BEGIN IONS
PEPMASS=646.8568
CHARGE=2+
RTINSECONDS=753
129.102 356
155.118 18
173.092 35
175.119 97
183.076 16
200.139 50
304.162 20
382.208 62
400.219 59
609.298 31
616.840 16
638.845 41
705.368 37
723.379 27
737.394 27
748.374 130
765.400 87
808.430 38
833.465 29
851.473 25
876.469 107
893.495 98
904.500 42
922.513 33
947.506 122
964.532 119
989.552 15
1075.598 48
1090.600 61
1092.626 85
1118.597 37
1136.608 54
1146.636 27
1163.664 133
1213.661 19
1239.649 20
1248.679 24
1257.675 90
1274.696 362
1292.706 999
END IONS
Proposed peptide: EAKAKGTFRER
Probability: 0.99
Mods: none; Calculated mass: 1291.6997 Da; Precursor mass error: -0.5 ppm; Explained intensity: 64%; Protein: Transcription elongation factor A protein-like 9 (TCEAL9, Q9UHQ7); Residues: 38-48; Precursor neutral mass: 1291.699 Da; Residues whose order the peaks leave open: G6-R9
Ion assignments: 173.092 [a2+], 175.119 [y1+], 183.076 [b2-H2O+], 304.162 [y2+], 382.208 [b4-H2O+], 400.219 [b4+], 748.374 [y6-NH3+], 765.400 [y6+], 876.469 [y7-NH3+], 893.495 [y7+], 947.506 [y8-NH3+], 964.532 [y8+], 989.552 [b9+], 1075.598 [y9-NH3+], 1090.600 [a10+], 1092.626 [y9+], 1118.597 [b10+], 1146.636 [y10-NH3+], 1163.664 [y10+], 1292.706 [parent+]

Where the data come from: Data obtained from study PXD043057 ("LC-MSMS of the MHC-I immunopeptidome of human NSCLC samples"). Sample source (organism): Homo sapiens. Sample conditions: material: lung tumor tissue; clinical group: non-small cell lung carcinoma; extract: MHC class I immunoprecipitation (W6/32), eluted peptides. Take into account that no protease digestion was applied to these peptides. The instrument was orbitrap.